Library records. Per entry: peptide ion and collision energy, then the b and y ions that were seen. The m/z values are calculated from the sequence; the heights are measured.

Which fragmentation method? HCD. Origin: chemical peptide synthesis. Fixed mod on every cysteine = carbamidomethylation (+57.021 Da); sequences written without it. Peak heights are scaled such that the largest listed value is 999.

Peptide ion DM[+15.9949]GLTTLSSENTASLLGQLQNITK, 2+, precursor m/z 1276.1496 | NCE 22
248.1605 : 250 "y2"
361.2445 : 60 "y3"
433.1751 : 140 "b4"
475.2875 : 260 "y4"
534.2228 : 140 "b5"
603.3461 : 290 "y5"
635.2705 : 60 "b6"
716.4301 : 390 "y6"
748.3546 : 380 "b7"
835.3866 : 190 "b8"
844.4887 : 120 "y7"
901.5101 : 999 "y8"
1009.5419 : 50 "y19++"
1014.5942 : 589 "y9"
1051.4612 : 70 "b10"
1060.0657 : 150 "y20++"
1127.6783 : 230 "y10"
1145.1184 : 250 "y22++"
1165.5042 : 70 "b11"
1214.7103 : 609 "y11"
1285.7474 : 290 "y12"
1337.5890 : 330 "b13"
1386.7952 : 210 "y13"
1424.6210 : 60 "b14"
1500.8380 : 320 "y14"
1537.7051 : 120 "b15"
1629.8806 : 70 "y15"
1650.7891 : 410 "b16"
1716.9126 : 260 "y16"
1803.9447 : 669 "y17"
1917.0287 : 130 "y18"

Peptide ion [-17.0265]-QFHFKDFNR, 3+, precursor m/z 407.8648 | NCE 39
175.1190 : 519 "y1"
289.1619 : 470 "y2"
340.1797 : 60 "y5++"
396.1666 : 759 "b3"
436.2303 : 999 "y3"
543.2350 : 70 "b4"
551.2573 : 809 "y4"
671.3300 : 30 "b5"
679.3522 : 220 "y5"
826.4206 : 150 "y6"

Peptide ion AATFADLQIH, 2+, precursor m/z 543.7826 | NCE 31
143.0815 : 260 "b2"
156.0768 : 390 "y1"
244.1292 : 310 "b3"
269.1608 : 270 "y2"
391.1976 : 40 "b4"
397.2194 : 120 "y3"
422.2216 : 110 "y7++"
462.2347 : 20 "b5"
472.7455 : 60 "y8++"
510.3035 : 210 "y4"
625.3304 : 440 "y5"
696.3675 : 999 "y6"
843.4359 : 390 "y7"
944.4836 : 140 "y8"